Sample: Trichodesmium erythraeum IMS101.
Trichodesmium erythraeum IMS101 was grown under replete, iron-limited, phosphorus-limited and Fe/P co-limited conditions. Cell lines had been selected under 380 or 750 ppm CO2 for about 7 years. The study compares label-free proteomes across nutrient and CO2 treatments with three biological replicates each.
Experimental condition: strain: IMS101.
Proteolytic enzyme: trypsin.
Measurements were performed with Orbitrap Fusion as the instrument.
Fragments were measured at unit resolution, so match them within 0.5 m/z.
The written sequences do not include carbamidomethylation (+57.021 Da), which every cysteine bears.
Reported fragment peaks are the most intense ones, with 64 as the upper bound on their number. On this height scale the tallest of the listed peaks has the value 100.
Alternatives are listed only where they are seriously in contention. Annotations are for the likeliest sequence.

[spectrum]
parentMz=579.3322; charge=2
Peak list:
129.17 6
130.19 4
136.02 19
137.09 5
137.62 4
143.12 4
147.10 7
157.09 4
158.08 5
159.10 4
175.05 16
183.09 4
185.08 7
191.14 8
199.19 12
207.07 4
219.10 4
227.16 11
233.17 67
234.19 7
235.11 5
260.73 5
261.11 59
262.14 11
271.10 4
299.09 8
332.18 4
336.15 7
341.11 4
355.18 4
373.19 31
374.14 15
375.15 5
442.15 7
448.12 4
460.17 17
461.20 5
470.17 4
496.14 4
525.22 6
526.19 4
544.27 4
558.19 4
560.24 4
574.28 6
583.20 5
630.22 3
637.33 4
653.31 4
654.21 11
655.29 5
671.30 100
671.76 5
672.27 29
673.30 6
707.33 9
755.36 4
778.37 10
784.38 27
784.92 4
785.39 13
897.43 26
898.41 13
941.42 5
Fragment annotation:
| m/z | ion |
|---|---|
| 147.10 | y1 +K |
| 373.19 | y3 +PE |
| 460.17 | y4 +S |
| 574.28 | y5 +N |
| 671.30 | y6 +P |
| 336.15 | y6^2 |
| 784.38 | y7 +I |
| 897.43 | y8 +I |
| 261.11 | b2 +FL |
| 355.18 | y3-H2O |
| 442.15 | y4-H2O |
| 653.31 | y6-H2O |
| 654.21 | y6-NH3 |
| 233.17 | a2 |
| 461.20 | y4 13C |
| 655.29 | y6-NH3 13C |
| 898.41 | y8 13C |
Top hit: FLIIPNSPEK, almost certain
Molecular formula: C55H88N12O15; Calculated monoisotopic mass: 1156.6492 Da; Mass error: +0.5 ppm; Share of listed intensity explained: 55%; Bonds covered: 7 of 9; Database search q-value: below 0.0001; Species: Trichodesmium erythraeum